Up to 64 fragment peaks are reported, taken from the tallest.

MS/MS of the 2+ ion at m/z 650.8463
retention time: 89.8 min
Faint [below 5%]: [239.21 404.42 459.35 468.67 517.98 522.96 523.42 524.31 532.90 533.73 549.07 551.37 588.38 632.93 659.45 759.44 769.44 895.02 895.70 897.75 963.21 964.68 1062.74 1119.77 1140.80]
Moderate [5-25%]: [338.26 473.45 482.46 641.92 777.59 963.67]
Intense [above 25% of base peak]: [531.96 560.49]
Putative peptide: (tmtpro)-VQSGTWVGY
Estimated confidence: 99%
Alternative assignments: none close
Modifications: a TMTpro tag on the N-terminus | Chemical formula: C54[13C]7H90N12[15N]2O17 | Precursor mass error: -0.3 ppm | Intensity explained: 22% | Bond coverage: 5 of 8 | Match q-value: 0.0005 | Protein: Beta-crystallin B2 (Crybb2, P62696) | Measured neutral mass: 1299.678 Da | Termini: one end was not made by the enzyme | Residues whose order the peaks leave open: Q2-T5
Assigned peaks:
239.21  y2+
338.26  y3+
404.42  b1+
524.31  y4+
641.92  p-H2O++
659.45  b4-NH3+
777.59  b5+
963.67  b6+
964.68  b6+ 13C
1062.74  b7+
1119.77  b8+

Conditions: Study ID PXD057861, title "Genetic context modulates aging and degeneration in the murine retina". The biological source of the sample is Mus musculus. The digestion used trypsin. These are CID spectra acquired on Orbitrap Eclipse. Fragment masses are of low resolution, good to about 0.5 m/z.